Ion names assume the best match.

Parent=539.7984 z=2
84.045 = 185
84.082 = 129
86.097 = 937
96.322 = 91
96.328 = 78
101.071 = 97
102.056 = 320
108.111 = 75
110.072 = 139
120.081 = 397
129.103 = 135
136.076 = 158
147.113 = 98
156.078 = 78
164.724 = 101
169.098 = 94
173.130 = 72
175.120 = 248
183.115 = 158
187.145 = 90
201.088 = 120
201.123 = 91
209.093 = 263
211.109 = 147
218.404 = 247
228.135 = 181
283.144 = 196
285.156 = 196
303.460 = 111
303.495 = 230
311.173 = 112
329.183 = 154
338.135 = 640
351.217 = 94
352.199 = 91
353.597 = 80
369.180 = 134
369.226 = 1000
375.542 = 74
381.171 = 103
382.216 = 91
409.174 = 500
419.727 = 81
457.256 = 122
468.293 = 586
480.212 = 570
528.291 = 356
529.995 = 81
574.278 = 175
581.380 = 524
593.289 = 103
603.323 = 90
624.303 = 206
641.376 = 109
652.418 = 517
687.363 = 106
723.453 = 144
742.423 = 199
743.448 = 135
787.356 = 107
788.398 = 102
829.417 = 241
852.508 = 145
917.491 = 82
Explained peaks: 175.120 is y1, 369.226 is y3, 468.293 is y4, 581.380 is y5, 652.418 is y6, 723.453 is y7, 351.217 is y3-H2O, 352.199 is y3-NH3, 209.093 is b2-H2O, 338.135 is b3-H2O, 409.174 is b4-H2O, 480.212 is b5-H2O, 102.056 is a1, 201.088 is int(EA), 369.180 is int(PEAA), 84.045 is E-H2O immonium, 86.097 is L/I immonium
Peptide call: EPEAAIVPPR
ID confidence: 0.99
Modifications: none | Precursor error: +0.4 ppm | Bonds covered: 6 of 9 | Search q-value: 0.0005 | Organism: Drosophila melanogaster | Precursor neutral mass: 1077.582 Da | Residues whose order the peaks leave open: E1-E3

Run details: Derived from Drosophila melanogaster. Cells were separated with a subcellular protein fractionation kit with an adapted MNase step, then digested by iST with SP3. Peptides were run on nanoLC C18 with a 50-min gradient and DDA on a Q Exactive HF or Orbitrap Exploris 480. Digest: trypsin. Precursors were fragmented using HCD; instrument: Q Exactive HF.